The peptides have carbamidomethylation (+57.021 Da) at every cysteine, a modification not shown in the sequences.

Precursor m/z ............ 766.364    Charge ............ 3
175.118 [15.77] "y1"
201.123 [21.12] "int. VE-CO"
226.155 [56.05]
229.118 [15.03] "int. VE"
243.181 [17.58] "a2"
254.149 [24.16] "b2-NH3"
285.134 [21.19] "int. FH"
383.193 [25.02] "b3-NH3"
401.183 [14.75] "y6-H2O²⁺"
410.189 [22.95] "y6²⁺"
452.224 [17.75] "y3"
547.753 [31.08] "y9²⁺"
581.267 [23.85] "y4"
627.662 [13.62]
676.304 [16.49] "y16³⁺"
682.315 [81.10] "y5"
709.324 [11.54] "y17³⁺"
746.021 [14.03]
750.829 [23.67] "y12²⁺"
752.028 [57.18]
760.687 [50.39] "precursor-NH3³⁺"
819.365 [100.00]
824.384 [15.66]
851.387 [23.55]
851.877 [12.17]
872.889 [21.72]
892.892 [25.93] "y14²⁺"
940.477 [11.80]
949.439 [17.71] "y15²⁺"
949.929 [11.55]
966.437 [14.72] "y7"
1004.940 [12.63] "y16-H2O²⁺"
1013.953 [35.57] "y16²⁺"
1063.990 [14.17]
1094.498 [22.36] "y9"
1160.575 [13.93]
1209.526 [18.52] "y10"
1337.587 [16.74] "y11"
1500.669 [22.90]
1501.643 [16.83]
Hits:
1) (+43.01)-KVELFHYQDGAFHTEYNR (confidence 0.99)
Modified residues: carbamylation on the N-terminus; Residues the ladder does not order: F5-H6, G10-A11, Y16-N17

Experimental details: The sample was sourced from Homo sapiens. Sample details: strain: LoVo. Digest: trypsin. The technique used to fragment the peptides was HCD.